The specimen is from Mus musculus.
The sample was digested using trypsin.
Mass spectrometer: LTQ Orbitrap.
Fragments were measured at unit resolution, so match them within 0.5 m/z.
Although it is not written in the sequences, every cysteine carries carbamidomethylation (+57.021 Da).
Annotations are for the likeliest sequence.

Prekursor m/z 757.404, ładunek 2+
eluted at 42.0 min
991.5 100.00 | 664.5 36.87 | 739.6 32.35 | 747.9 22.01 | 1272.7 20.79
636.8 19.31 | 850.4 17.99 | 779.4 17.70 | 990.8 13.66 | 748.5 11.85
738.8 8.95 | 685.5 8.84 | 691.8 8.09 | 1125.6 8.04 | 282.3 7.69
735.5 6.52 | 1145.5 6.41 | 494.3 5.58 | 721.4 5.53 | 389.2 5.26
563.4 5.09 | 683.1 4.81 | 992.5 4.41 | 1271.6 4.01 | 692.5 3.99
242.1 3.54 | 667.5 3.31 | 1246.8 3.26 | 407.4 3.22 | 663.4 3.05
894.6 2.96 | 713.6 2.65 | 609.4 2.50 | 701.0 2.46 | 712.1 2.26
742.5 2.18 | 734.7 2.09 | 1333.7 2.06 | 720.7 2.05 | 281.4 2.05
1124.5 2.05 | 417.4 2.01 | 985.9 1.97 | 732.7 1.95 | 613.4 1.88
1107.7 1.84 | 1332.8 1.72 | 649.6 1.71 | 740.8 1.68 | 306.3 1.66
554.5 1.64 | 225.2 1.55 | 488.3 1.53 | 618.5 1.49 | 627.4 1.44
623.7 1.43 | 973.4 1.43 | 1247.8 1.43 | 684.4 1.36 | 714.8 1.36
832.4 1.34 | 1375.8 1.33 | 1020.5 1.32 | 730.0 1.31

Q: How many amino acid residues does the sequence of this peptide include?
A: A total of 13 residues.

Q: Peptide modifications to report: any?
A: Affirmative: a heavy SILAC label on K4 and a heavy SILAC label on R13.

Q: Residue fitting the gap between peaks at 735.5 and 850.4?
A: Gap of 114.9 observed, consistent with residue mass 115.0 for aspartate (D).

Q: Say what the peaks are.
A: 407.4: y3+, 494.3: y4+, 664.5: y6+, 779.4: y7+, 894.6: y8+, 991.5: y9+, 1125.6: y10+, 563.4: y10++, 1272.7: y11+, 636.8: y11++, 701.0: y12++, 242.1: b2+, 735.5: b6+, 850.4: b7+, 1333.7: b12+, 691.8: y12-H2O++, 832.4: b7-H2O+, 748.5: p-H2O++

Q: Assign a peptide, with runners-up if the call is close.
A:
1) IQFK[+6.0201]PDDGISPER[+6.0201] (confident, 99%)

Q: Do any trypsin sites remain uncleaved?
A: None were missed.

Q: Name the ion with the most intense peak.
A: m/z 991.5 corresponds to y9+, i.e. the last 9 residues (PDDGISPER), charge 1+.

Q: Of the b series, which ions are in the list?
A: b2, b6, b7 and b12.